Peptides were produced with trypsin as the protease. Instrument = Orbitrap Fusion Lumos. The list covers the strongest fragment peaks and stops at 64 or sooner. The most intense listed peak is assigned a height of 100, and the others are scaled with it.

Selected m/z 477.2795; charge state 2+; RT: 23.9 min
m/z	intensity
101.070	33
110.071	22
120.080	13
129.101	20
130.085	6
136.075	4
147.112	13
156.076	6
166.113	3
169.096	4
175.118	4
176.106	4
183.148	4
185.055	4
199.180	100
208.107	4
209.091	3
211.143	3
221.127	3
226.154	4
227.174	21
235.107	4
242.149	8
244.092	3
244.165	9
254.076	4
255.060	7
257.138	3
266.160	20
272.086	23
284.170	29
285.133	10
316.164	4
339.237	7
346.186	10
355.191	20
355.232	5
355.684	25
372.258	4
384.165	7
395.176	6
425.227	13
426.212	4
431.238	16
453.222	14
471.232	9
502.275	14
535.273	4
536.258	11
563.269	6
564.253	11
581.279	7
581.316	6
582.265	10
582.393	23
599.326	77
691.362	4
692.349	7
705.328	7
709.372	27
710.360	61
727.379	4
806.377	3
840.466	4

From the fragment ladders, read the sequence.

The precursor at m/z 477.2795 with charge 2+ has a neutral mass of 952.544 Da.

y series, read from the C-terminus, starting from water plus a proton (19.018):
y1 147.112: +128.094 = K
y2 284.170: +137.058 = H
y3 431.238: +147.068 = F
y4 502.275: +71.037 = A
y5 599.326: +97.051 = P
y6 727.379: +128.053 = Q
y7 840.466: +113.087 = L/I
Last y ion to whole peptide (MH+): 113.09 = L/I

b series, N-terminal residue first, counted from a proton (1.007):
b2 227.174: +226.167 = perhaps L/I + L/I
b3 355.232: +128.058 = Q

For the matched peptide, LIQPAFHK, the calculated mass is 952.549 Da. Telling L from I takes more than these masses.

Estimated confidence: very strong, 99%
Annotation: 101.070 [immonium Q]; 110.071 [immonium H]; 120.080 [immonium F]; 129.101 [y1-H2O]; 130.085 [y1-NH3]; 147.112 [y1]; 169.096 [internal PA]; 199.180 [a2]; 227.174 [b2]; 242.149 [internal IQ]; 257.138 [internal FH-CO]; 266.160 [y2-H2O]; 284.170 [y2]; 285.133 [internal FH]; 316.164 [internal PAF]; 355.232 [b3]; 355.684 [y6-NH3^2+]; 431.238 [y3]; 453.222 [internal PAFH]; 502.275 [y4]; 599.326 [y5]; 710.360 [y6-NH3]; 727.379 [y6]; 840.466 [y7]